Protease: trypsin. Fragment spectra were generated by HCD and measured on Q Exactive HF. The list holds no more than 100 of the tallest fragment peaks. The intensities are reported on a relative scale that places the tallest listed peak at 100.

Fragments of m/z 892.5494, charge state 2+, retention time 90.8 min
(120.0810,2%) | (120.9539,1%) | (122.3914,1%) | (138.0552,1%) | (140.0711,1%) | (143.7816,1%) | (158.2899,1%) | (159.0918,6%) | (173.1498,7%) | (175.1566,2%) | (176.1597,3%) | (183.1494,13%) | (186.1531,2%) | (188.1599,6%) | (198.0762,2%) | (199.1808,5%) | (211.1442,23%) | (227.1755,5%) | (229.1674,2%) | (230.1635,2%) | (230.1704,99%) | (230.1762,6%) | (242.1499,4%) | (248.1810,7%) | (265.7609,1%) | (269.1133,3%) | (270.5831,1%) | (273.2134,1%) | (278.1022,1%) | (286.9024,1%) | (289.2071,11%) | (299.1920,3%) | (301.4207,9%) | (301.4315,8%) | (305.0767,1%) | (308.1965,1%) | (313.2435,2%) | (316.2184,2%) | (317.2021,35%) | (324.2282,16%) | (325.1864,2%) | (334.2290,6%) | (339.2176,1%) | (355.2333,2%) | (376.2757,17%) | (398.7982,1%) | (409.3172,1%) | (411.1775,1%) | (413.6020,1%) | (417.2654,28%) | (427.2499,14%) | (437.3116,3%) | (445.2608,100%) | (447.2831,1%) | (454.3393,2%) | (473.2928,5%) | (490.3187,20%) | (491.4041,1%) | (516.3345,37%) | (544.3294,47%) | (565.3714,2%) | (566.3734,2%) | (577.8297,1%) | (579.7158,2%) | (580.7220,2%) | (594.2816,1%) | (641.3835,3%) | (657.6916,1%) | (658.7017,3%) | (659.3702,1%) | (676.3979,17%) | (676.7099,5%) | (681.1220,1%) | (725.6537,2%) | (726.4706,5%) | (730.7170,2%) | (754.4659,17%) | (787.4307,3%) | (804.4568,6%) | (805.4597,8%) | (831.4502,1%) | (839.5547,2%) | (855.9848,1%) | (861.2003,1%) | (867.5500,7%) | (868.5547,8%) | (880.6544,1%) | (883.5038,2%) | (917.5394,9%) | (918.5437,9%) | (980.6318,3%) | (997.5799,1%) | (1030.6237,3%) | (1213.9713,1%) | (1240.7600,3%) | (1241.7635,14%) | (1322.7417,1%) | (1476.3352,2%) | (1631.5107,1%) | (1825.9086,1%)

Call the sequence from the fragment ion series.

Precursor record: m/z 892.5494 | charge 2+ | neutral mass 1783.084 Da.

y ladder (C-terminus first), start = water + proton (19.018):
y1 376.2757: +357.2579 = K(+229.16)
y2 490.3187: +114.0430 = N
y3 676.3979: +186.0792 = W
y4 804.4568: +128.0589 = Q
y5 917.5394: +113.0826 = L/I
y6 1030.6237: +113.0843 = L/I
y8 1240.7600: +210.1363 = a gap (could be L/I + P, in either order)
Interval from the last y ion to the full peptide (MH+): 543.33 = a gap of unknown composition

Reading the b ions from the N-terminus, with a proton (1.007) as the start:
b1 317.2021: +316.1948 = S with the terminal +229.16
b2 445.2608: +128.0587 = Q
b3 544.3294: +99.0686 = V
b4 641.3835: +97.0541 = P
b5 754.4659: +113.0824 = L/I
b6 867.5500: +113.0841 = L/I
b7 980.6318: +113.0818 = L/I

Matched to (+229.16)-SQVPIILQWNK(+229.16), 1783.076 Da calc. The ladders do not distinguish L from I.

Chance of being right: 99%
Ions assigned:
* 376.2757 = y1
* 490.3187 = y2
* 676.3979 = y3
* 804.4568 = y4
* 917.5394 = y5
* 1030.6237 = y6
* 1240.7600 = y8
* 317.2021 = b1
* 445.2608 = b2
* 544.3294 = b3
* 641.3835 = b4
* 754.4659 = b5
* 867.5500 = b6
* 980.6318 = b7
* 473.2928 = y2-NH3
* 659.3702 = y3-NH3
* 787.4307 = y4-NH3
* 427.2499 = b2-H2O
* 289.2071 = a1
* 417.2654 = a2
* 516.3345 = a3
* 726.4706 = a5
* 839.5547 = a6
* 183.1494 = int(PI-CO)
* 199.1808 = int(II-CO)
* 211.1442 = int(PI)
* 227.1755 = int(II)
* 242.1499 = int(LQ)
* 324.2282 = int(PII)
* 325.1864 = int(QVP)
* 355.2333 = int(ILQ)
* 437.3116 = int(PIIL)
* 565.3714 = int(PIILQ)
* 159.0918 = Imm-W
* 230.1704 = tag ion
* 918.5437 = y5 iso1